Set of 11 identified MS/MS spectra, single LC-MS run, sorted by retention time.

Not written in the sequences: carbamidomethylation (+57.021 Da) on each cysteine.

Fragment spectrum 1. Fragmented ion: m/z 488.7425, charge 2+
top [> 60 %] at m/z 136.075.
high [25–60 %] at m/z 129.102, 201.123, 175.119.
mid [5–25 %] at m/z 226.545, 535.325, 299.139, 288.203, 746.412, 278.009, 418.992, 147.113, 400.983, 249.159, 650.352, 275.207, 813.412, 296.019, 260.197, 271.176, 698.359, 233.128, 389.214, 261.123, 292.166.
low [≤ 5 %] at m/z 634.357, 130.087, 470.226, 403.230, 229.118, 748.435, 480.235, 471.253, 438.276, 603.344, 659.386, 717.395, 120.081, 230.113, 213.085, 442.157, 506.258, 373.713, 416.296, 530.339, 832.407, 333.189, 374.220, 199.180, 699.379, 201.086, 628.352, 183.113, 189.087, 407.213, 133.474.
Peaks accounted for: {"129.10": "y1-H2O", "130.09": "y1-NH3", "136.08": "imm(Y)", "147.11": "y1", "275.21": "y2", "299.14": "a2", "407.21": "y6^2+", "438.28": "y3", "442.16": "b3", "480.24": "precursor-NH3^2+", "535.33": "y4", "650.35": "y5", "813.41": "y6"}
Best match: YYDPYKK
Certainty: 0.99
PTMs: none; From protein: Peptidase S8 (CBS1_03285, A0ABX5QQX6); Organism: Fervidobacterium changbaicum; Precursor neutral mass: 975.470 Da
Another precursor seems to contribute: DISENIKR/2 at m/z 487.77, with y1 175.12, b2 229.12, y3 416.30, y4 530.34, y5 659.39, y6 746.41

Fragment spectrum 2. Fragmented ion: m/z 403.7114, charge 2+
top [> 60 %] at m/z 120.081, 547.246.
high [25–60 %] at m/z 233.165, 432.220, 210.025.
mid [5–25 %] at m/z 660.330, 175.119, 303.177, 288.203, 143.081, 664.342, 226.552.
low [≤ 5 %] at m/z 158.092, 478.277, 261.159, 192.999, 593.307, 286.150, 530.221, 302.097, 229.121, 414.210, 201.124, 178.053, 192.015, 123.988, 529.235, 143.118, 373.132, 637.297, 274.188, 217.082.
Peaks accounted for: {"120.08": "imm(F)", "143.08": "b2", "158.09": "y1-NH3", "175.12": "y1", "274.19": "y2", "478.28": "y4", "593.31": "y5", "664.34": "y6"}
Best match: AAADGFVR
Certainty: 0.98
PTMs: none; From protein: M23 family peptidase (CBS1_00950, A0ABX5QPQ8); Organism: Fervidobacterium changbaicum; Precursor neutral mass: 805.408 Da
Another precursor seems to contribute: FLDEGAR/2 at m/z 404.20, with b2 261.16, y3 303.18, y4 432.22, y5 547.25, y6 660.33

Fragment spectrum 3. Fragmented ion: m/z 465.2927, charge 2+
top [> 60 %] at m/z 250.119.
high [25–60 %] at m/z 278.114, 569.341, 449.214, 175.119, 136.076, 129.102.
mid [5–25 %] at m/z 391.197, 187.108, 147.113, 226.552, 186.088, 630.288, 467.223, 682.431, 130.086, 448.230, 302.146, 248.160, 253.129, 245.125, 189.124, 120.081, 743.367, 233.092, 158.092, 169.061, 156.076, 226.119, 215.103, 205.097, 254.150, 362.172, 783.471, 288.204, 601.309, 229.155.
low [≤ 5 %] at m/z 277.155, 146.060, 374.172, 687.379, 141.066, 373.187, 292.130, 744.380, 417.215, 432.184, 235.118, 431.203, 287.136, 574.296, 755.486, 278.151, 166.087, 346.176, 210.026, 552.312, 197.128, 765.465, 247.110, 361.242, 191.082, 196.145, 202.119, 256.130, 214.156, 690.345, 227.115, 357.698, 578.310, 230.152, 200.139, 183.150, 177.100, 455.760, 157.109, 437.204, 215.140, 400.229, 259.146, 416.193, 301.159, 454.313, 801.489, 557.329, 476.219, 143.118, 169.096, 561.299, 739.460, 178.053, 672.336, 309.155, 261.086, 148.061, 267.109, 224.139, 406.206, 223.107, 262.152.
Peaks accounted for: {"129.10": "y1-H2O", "130.09": "y1-NH3", "147.11": "y1", "230.15": "y2-H2O", "248.16": "y2", "361.24": "y3", "454.31": "b4", "552.31": "b5-NH3", "569.34": "b5", "765.47": "b7-H2O", "783.47": "b7"}
Best match: RLIADITK
Certainty: 0.90
PTMs: none; From protein: HEAT repeat-containing protein (CBS1_04115, A0ABX5QRH7); Organism: Fervidobacterium changbaicum; Precursor neutral mass: 928.571 Da

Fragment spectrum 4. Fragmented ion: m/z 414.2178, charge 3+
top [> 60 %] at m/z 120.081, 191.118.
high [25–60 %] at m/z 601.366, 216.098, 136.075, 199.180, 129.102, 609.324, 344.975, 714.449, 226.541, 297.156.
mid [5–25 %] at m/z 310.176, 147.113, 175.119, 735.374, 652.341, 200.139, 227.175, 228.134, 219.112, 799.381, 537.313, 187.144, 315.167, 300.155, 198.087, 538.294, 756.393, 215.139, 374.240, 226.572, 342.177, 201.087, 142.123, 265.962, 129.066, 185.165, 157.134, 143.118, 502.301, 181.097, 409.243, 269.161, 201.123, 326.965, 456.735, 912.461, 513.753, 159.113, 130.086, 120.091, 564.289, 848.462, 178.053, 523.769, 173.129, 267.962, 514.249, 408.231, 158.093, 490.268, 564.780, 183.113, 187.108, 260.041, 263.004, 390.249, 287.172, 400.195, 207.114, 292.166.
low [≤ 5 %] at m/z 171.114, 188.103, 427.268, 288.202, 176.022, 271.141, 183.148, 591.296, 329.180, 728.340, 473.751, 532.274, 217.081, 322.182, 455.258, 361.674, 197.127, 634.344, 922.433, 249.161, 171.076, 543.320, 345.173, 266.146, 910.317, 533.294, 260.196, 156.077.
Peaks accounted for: {"120.08": "imm(F)", "158.09": "y1-NH3", "175.12": "y1", "187.14": "a2", "197.13": "b2-H2O", "215.14": "b2", "269.16": "y4^2+", "329.18": "b3", "390.25": "y3", "400.20": "y6^2+", "456.74": "y7^2+", "513.75": "y8^2+", "537.31": "y4", "564.29": "y9^2+", "652.34": "y5", "735.37": "y6-CH4SO", "799.38": "y6", "848.46": "y7-CH4SO", "912.46": "y7"}
Best match: ITNLM[+15.9949]DFSKR
Certainty: 0.99
PTMs: oxidation on M5; From protein: Response regulator (CBS1_04170, A0ABX5QRE2); Organism: Fervidobacterium changbaicum; Precursor neutral mass: 1239.632 Da

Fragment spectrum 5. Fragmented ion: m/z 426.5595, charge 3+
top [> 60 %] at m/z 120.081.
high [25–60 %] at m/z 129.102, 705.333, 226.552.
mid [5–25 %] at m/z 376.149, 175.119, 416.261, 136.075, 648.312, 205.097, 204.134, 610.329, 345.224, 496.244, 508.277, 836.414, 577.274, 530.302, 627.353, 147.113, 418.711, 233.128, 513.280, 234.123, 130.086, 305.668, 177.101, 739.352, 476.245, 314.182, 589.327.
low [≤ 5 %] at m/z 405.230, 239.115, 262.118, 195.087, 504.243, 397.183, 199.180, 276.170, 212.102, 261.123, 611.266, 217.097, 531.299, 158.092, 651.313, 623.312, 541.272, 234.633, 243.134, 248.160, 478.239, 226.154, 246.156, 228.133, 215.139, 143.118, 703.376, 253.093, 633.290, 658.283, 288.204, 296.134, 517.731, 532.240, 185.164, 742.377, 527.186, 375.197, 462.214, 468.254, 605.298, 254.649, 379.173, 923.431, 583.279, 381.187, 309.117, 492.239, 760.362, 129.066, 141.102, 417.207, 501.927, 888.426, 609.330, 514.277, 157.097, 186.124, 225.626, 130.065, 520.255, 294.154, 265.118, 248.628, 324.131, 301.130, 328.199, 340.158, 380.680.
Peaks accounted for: {"120.08": "imm(F)", "136.08": "imm(Y)", "158.09": "y1-NH3", "175.12": "y1", "276.17": "b2", "288.20": "y2", "305.67": "y6-NH3^2+", "314.18": "y6^2+", "328.20": "y3-NH3", "345.22": "y3", "376.15": "internal-PYD", "416.26": "y4", "504.24": "internal-KPYD", "513.28": "y5-NH3", "530.30": "y5", "610.33": "y6-NH3", "627.35": "y6", "651.31": "b5", "658.28": "internal-PYDPNA", "742.38": "y7", "888.43": "y8-NH3"}
Best match: FKPYDPNAGLR
Certainty: 0.99
PTMs: none; From protein: Peptide ABC transporter substrate-binding protein (CBS1_08895, A0ABX5QU77); Organism: Fervidobacterium changbaicum; Precursor neutral mass: 1276.657 Da
Another precursor seems to contribute: FNLTEAR/2 at m/z 425.72, with y2 246.16, b2 262.12, y3 375.20, y4 476.25, y5 589.33, y6 703.38

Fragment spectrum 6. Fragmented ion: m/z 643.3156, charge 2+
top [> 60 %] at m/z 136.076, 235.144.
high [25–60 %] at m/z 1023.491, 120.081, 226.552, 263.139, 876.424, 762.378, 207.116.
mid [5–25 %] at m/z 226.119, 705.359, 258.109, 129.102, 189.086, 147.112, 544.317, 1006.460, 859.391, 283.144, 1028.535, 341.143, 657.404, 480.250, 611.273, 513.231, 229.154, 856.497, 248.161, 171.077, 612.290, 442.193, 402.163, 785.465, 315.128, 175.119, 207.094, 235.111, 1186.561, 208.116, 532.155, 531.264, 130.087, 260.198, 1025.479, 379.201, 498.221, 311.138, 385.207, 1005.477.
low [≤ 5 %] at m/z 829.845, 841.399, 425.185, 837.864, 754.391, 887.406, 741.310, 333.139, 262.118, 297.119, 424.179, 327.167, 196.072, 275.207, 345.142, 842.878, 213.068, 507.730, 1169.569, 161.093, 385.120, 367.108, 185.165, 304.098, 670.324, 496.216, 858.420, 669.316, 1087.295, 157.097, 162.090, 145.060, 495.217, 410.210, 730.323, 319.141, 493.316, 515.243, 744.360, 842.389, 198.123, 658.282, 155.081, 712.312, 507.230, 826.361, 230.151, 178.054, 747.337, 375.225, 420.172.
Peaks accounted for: {"120.08": "imm(F)", "129.10": "y1-H2O", "130.09": "y1-NH3", "136.08": "imm(Y)", "147.11": "y1", "155.08": "internal-GP", "198.12": "internal-PQ-CO", "226.12": "internal-PQ", "230.15": "y2-H2O", "235.14": "a2", "248.16": "y2", "262.12": "internal-FN", "263.14": "b2", "283.14": "internal-YF-CO", "311.14": "internal-YF", "319.14": "internal-FNG", "327.17": "internal-PQT", "379.20": "y3", "410.21": "b3", "425.19": "internal-YFN", "480.25": "y4", "705.36": "y6", "762.38": "y7", "858.42": "y8-H2O", "859.39": "y8-NH3", "876.42": "y8", "1005.48": "y9-H2O", "1006.46": "y9-NH3", "1023.49": "y9", "1186.56": "y10"}
Best match: VYFNGPQTMTK
Certainty: 0.99
PTMs: none; From protein: MarR family transcriptional regulator (CBS1_02130, A0ABX5QQG9); Organism: Fervidobacterium changbaicum; Precursor neutral mass: 1284.617 Da

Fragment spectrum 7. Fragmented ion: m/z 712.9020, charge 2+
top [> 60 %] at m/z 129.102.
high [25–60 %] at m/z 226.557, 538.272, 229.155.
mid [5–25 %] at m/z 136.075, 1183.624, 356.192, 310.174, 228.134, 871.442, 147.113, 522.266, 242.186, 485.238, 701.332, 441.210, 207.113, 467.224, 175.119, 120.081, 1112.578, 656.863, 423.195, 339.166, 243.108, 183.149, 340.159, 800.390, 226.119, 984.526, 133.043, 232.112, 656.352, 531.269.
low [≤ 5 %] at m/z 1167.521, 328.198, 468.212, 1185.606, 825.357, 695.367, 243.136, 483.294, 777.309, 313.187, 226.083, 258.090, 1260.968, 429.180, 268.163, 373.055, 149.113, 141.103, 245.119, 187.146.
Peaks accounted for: {"129.10": "y1-H2O", "136.08": "imm(Y)", "147.11": "y1", "242.19": "b2", "310.17": "y2", "313.19": "internal-AGAI", "328.20": "internal-KAGA", "441.21": "y3", "538.27": "y4", "656.35": "y12^2+", "701.33": "y5", "800.39": "y6", "871.44": "y7", "984.53": "y8", "1112.58": "y10", "1183.62": "y11"}
Best match: LKAGAIAVYPMYK
Certainty: 0.99
PTMs: none; From protein: Probable 2,3-bisphosphoglycerate-independent phosphoglycerate mutase (apgM, A0ABX5QQ66); Organism: Fervidobacterium changbaicum; Precursor neutral mass: 1423.789 Da

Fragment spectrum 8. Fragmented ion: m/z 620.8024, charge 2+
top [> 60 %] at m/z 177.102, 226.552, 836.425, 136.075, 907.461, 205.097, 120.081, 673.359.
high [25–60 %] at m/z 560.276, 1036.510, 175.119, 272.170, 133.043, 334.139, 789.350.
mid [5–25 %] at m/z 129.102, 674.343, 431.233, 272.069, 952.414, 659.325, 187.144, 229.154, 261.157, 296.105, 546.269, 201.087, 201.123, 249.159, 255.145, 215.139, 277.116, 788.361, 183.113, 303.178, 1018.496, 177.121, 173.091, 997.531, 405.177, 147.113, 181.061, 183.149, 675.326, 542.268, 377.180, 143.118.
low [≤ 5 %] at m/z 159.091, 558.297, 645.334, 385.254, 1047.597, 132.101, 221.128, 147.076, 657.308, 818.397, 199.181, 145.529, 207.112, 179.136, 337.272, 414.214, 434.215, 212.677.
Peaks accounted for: {"120.08": "imm(F)", "136.08": "imm(Y)", "173.09": "internal-EA-CO", "175.12": "y1", "177.10": "a2", "201.09": "internal-EA", "205.10": "b2", "277.12": "internal-FE", "303.18": "y2", "334.14": "b3", "377.18": "a4", "405.18": "b4", "414.21": "y3-NH3", "431.23": "y3", "542.27": "y4-H2O", "560.28": "y4", "673.36": "y5", "836.43": "y6", "907.46": "y7", "1018.50": "y8-H2O", "1036.51": "y8"}
Best match: GFEAYLEQQR
Certainty: 0.99
PTMs: none; From protein: Alanine--tRNA ligase (alaS, A0AAE5XBR6); Organism: Fervidobacterium changbaicum; Precursor neutral mass: 1239.590 Da

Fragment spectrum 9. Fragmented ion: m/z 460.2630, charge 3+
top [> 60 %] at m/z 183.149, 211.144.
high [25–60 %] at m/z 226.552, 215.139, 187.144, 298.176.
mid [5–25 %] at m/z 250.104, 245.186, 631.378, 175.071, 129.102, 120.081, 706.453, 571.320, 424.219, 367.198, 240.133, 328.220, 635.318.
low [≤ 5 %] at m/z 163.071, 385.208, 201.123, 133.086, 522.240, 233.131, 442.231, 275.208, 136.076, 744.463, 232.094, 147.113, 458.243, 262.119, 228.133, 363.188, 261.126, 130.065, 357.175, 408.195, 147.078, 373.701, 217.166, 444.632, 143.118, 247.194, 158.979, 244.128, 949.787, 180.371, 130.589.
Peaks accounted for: {"120.08": "imm(F)", "129.10": "y1-H2O", "147.11": "y1", "233.13": "a2", "261.13": "b2", "275.21": "y2", "408.20": "b3", "458.24": "b4-CH4SO", "522.24": "b4", "571.32": "b5-CH4SO", "631.38": "y6", "635.32": "b5", "744.46": "y7"}
Best match: M[+15.9949]LFNILGGIEKK
Certainty: 0.90
PTMs: oxidation on M1; From protein: Adenylate kinase (adk, A0ABX5QRF6); Organism: Fervidobacterium changbaicum; Precursor neutral mass: 1377.767 Da

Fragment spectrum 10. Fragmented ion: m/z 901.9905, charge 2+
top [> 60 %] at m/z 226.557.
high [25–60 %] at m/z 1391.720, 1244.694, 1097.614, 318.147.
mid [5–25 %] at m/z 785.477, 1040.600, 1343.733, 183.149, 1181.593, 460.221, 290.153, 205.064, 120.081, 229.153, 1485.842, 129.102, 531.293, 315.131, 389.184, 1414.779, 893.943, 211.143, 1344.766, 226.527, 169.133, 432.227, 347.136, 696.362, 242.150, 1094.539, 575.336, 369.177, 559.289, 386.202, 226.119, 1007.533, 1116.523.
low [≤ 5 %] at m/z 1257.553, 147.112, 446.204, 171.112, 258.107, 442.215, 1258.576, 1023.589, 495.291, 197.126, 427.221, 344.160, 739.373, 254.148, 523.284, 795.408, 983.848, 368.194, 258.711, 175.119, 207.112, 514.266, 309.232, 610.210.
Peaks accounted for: {"120.08": "imm(F)", "129.10": "y1-H2O", "147.11": "y1", "171.11": "internal-GI", "183.15": "internal-PI-CO", "205.06": "b2", "211.14": "internal-PI", "229.15": "y2-NH3", "242.15": "internal-GIA", "254.15": "b3-CH4SO", "290.15": "a3", "318.15": "b3", "389.18": "b4", "427.22": "internal-PISE", "432.23": "a5", "442.22": "b5-H2O", "460.22": "b5", "495.29": "b6-CH4SO", "531.29": "a6", "559.29": "b6", "575.34": "y5", "785.48": "y7", "1023.59": "y10-NH3", "1040.60": "y10", "1097.61": "y11", "1244.69": "y12", "1343.73": "y13", "1414.78": "y14", "1485.84": "y15"}
Best match: M[+15.9949]GIAAVFGPGTPISEIVK
Certainty: 0.99
PTMs: oxidation on M1; From protein: Methylmalonyl-CoA mutase (CBS1_05585, A0AAE5XBX7); Organism: Fervidobacterium changbaicum; Precursor neutral mass: 1801.966 Da

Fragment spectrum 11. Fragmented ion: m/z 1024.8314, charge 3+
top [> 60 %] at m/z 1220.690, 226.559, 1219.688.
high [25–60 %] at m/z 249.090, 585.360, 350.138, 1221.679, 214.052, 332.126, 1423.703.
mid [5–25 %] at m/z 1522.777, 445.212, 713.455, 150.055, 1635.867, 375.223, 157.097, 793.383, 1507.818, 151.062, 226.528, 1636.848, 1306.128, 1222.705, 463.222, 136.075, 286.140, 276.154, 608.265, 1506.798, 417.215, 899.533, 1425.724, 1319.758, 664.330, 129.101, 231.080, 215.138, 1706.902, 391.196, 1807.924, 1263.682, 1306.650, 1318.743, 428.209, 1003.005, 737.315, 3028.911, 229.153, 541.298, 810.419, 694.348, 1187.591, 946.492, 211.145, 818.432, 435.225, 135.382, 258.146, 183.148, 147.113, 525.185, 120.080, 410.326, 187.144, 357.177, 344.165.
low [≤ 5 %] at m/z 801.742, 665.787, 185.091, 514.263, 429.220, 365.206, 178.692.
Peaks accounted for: {"129.10": "y1-H2O", "136.08": "imm(Y)", "147.11": "y1", "185.09": "b2-CH4SO", "231.08": "b2-H2O", "249.09": "b2", "258.15": "y2-H2O", "276.15": "y2", "286.14": "b3-CH4SO", "332.13": "b3-H2O", "350.14": "b3", "375.22": "y3", "435.23": "a4", "445.21": "b4-H2O", "463.22": "b4", "585.36": "y5", "713.46": "y6", "818.43": "y13^2+", "899.53": "y7", "1263.68": "y10", "1423.70": "y11", "1522.78": "y12", "1635.87": "y13", "1706.90": "y14"}
Best match: TM[+15.9949]TIYYDTLM[+15.9949]TAIVCSNYWKPIVEK
Certainty: 0.99
PTMs: oxidation on M2 and oxidation on M10; From protein: ABC transporter substrate-binding protein (CBS1_04840, A0ABX5QRL8); Organism: Fervidobacterium changbaicum; Precursor neutral mass: 3071.472 Da

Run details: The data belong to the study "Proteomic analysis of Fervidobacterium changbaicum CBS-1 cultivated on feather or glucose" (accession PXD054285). Origin (species): Fervidobacterium changbaicum. Sample conditions: strain: CBS-1; genome: CP026721. Protease for the digest: trypsin. Instrument = Orbitrap Exploris 480.